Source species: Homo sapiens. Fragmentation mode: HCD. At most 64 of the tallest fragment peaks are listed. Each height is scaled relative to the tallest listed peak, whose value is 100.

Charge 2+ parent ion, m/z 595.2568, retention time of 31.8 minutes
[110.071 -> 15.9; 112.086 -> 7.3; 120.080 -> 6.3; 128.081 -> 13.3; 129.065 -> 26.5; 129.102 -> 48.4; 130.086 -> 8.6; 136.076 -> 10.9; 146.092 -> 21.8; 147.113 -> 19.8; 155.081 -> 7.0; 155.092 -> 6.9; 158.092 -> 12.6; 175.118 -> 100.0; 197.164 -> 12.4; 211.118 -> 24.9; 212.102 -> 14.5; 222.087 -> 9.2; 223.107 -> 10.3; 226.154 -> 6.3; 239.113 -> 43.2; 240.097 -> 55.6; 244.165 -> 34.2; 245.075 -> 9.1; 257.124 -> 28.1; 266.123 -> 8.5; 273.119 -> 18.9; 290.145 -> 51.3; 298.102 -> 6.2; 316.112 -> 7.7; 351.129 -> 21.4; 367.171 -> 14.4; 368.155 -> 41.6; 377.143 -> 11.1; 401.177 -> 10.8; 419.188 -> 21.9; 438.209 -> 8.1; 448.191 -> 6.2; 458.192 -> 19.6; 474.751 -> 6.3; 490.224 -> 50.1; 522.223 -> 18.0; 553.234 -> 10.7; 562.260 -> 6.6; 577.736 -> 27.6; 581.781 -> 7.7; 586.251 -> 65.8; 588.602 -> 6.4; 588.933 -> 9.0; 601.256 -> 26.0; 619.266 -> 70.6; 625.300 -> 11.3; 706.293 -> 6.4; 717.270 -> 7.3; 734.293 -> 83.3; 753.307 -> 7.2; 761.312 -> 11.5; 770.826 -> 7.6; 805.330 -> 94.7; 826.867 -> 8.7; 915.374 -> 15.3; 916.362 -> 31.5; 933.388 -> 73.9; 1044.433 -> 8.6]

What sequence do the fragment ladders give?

The neutral mass calculated from the precursor m/z 595.2568 and charge 2+ is 1188.499 Da.

Take water plus a proton (19.018) as the start and read the y series from the C-terminus:
y1 175.118: +156.100 = R
y2 290.145: +115.027 = D
y3 419.188: +129.043 = E
y4 490.224: +71.036 = A
y5 619.266: +129.042 = E
y6 734.293: +115.027 = D
y7 805.330: +71.037 = A
y8 933.388: +128.058 = Q
The last y ion falls 256.12 short of MH+, which corresponds to a gap consistent with Q + Q

What the steps support is [256.12 Da]QADEAEDR; they leave the rest open.

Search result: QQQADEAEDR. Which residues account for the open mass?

256.12 Da is QQ, whose residues add up to 256.117.
Total: 1188.501 Da calculated, 1188.499 Da from the precursor.

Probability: 99%
Ions assigned:
y1: 175.118
y7: 805.330
y6: 734.293
y8: 933.388
y5: 619.266
precursor-H2O^2: 586.251
b2-NH3: 240.097
y2: 290.145
y4: 490.224
b2-H2O: 239.113
b3-NH3: 368.155
y8-NH3: 916.362
b2: 257.124
y5-H2O: 601.256
y3: 419.188
y8-H2O^2: 458.192
y2-NH3: 273.119
y9-H2O^2: 522.223
y8-H2O: 915.374
b3-H2O: 367.171
y1-NH3: 158.092
y3-H2O: 401.177
b5-H2O: 553.234
internal DE: 245.075
b4-H2O: 438.209
internal ADE: 316.112
imm R-NH3: 112.086
y6-NH3: 717.270
b7-H2O: 753.307
internal ADE-H2O: 298.102